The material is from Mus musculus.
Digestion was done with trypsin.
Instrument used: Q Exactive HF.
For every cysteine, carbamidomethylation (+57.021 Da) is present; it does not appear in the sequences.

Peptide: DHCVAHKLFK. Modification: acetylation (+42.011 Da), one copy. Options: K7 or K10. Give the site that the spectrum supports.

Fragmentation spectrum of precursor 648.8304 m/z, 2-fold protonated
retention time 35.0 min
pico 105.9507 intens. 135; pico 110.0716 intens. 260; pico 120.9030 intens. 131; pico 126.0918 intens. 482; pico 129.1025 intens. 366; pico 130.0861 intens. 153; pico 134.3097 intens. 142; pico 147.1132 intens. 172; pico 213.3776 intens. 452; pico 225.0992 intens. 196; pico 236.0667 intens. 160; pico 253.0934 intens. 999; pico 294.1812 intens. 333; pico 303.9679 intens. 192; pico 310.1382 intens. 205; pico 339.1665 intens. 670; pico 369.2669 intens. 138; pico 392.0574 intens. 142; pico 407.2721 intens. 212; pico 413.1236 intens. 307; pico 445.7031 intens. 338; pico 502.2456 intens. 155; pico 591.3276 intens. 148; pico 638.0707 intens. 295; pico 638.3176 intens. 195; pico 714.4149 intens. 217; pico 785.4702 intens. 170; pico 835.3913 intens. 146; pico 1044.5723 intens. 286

Looking at y2 at 294.1812, y3 at 407.2721 and b7++ at 445.7031, the match is with K7, not with K10. K7 is the site: DHCVAHK[Acetyl]LFK.

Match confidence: high, 99%
Interpreted peaks: 110.0716 = imm H, 126.0918 = imm K(ac)-NH3, 129.1025 = y1-H2O, 130.0861 = y1-NH3, 147.1132 = y1, 225.0992 = a2, 253.0934 = b2, 294.1812 = y2, 407.2721 = y3, 413.1236 = b3, 445.7031 = b7++, 502.2456 = b8++, 591.3276 = y9++, 785.4702 = y6, 1044.5723 = y8